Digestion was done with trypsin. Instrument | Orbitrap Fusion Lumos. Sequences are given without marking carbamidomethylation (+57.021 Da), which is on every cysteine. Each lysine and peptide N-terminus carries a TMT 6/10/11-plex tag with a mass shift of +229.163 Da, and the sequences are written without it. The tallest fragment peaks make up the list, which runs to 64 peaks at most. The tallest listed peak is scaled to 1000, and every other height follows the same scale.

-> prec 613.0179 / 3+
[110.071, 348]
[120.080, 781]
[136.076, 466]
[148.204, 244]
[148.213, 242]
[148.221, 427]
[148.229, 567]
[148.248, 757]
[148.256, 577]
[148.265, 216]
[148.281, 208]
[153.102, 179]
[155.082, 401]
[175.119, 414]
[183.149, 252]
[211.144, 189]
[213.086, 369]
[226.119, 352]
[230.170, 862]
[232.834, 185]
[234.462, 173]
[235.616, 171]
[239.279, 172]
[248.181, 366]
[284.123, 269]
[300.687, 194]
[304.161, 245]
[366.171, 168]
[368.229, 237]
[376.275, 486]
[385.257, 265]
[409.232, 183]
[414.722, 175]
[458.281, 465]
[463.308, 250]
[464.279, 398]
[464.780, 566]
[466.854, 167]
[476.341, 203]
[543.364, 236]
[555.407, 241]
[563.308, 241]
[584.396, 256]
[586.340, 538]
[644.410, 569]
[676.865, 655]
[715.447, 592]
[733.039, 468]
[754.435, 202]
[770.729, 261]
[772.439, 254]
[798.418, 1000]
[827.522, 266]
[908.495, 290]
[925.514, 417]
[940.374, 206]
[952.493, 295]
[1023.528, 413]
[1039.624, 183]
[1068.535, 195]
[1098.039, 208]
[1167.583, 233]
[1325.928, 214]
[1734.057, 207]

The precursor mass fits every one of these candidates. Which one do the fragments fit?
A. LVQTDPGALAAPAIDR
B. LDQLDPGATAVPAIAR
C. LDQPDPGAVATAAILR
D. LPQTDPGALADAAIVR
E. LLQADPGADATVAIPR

C; LDQPDPGAVATAAILR. The b and y ions that match come to 1 for A, 3 for B, 10 for C, 1 for D and 3 for E.

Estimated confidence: 99%
Peaks accounted for: 175.119 (y1); 226.119 (internal-PGA); 230.170 (cleaved tag); 458.281 (b2); 543.364 (y5); 586.340 (b3); 644.410 (y6); 715.447 (y7); 798.418 (b5); 952.493 (b7); 1023.528 (b8); 1039.624 (y11)